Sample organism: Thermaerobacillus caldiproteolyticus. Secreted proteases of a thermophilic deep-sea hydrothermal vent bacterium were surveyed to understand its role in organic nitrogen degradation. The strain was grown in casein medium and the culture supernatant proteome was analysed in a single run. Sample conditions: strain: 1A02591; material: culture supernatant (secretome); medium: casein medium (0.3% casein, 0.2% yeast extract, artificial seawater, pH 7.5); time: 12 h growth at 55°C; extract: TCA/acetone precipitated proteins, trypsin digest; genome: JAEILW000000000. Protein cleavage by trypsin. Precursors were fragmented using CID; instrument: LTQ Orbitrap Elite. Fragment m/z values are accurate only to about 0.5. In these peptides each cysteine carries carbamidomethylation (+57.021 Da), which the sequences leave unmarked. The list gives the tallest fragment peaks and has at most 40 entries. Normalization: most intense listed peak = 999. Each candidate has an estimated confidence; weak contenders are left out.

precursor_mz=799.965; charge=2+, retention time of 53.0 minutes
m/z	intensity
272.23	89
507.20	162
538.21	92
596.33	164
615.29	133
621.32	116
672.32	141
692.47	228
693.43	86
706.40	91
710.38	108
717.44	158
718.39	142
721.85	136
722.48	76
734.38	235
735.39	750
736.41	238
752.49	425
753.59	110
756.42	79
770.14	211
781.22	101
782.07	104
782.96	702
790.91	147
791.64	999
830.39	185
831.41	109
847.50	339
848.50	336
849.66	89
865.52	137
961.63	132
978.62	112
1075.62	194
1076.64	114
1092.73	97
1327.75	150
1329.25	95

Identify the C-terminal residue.
Arginine (R)

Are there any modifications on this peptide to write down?
No, nothing to report.

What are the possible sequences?
VGVNHNLLPINRPR (confident, 99%)

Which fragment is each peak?
  735.39 y6-NH3
  752.49 y6
  847.50 b8
  736.41 y6-NH3 isotope
  734.38 b7
  1075.62 y9-NH3
  830.39 b8-NH3
  507.20 b5
  717.44 b7-NH3
  1327.75 b12
  790.91 precursor-H2O++
  672.32 y11++
  865.52 y7
  721.85 y12++
  615.29 y10++
  961.63 y8-NH3
  621.32 b6
  1076.64 y9-NH3 isotope
  978.62 y8
  753.59 y6 isotope
  831.41 b8-NH3 isotope
  1092.73 y9
  706.40 a7
  272.23 y2